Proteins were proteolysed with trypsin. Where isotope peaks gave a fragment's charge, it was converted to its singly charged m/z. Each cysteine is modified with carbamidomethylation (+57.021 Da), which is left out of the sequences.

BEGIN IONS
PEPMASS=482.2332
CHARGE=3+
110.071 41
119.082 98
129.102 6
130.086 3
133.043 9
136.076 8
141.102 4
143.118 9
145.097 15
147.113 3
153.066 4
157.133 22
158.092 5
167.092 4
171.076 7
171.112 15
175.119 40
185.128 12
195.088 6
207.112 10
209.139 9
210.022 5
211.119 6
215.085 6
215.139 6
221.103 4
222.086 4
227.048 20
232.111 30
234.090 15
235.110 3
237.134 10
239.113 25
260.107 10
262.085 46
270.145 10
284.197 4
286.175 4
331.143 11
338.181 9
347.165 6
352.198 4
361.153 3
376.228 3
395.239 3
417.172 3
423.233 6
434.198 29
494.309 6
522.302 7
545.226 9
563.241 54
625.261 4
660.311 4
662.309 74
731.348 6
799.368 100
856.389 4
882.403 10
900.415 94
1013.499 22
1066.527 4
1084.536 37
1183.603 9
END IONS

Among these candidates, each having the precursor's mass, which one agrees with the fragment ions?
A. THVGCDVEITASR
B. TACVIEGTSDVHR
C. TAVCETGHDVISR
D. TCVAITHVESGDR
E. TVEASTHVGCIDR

D, sequence TCVAITHVESGDR. The b and y ions that match come to 3 for A, 4 for B, 2 for C, 12 for D and 1 for E.

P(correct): 0.99
Explained peaks: 799.368 [y7] | 900.415 [y8] | 662.309 [y6] | 563.241 [y5] | 262.085 [b2] | 110.071 [imm(H)] | 175.119 [y1] | 1084.536 [y10] | 232.111 [internal-CV-CO] | 434.198 [y4] | 239.113 [internal-TH] | 1013.499 [y9] | 157.133 [internal-AI-CO] | 234.090 [a2] | 171.112 [internal-VA] | 185.128 [internal-AI] | 331.143 [internal-CVA] | 882.403 [y8-H2O] | 260.107 [internal-CV] | 237.134 [internal-HV] | 338.181 [internal-THV] | 209.139 [internal-HV-CO] | 133.043 [imm(C(cam))] | 545.226 [y5-H2O] | 143.118 [internal-VA-CO] | 1183.603 [y11] | 423.233 [internal-AITH] | 215.139 [internal-IT] | 347.165 [y3] | 211.119 [internal-TH-CO] | 158.092 [y1-NH3] | 352.198 [internal-ITH] | 1066.527 [y10-H2O] | 221.103 [internal-TH-H2O] | 286.175 [internal-AIT] | 284.197 [internal-VAI] | 361.153 [b3] | 417.172 [y4-NH3]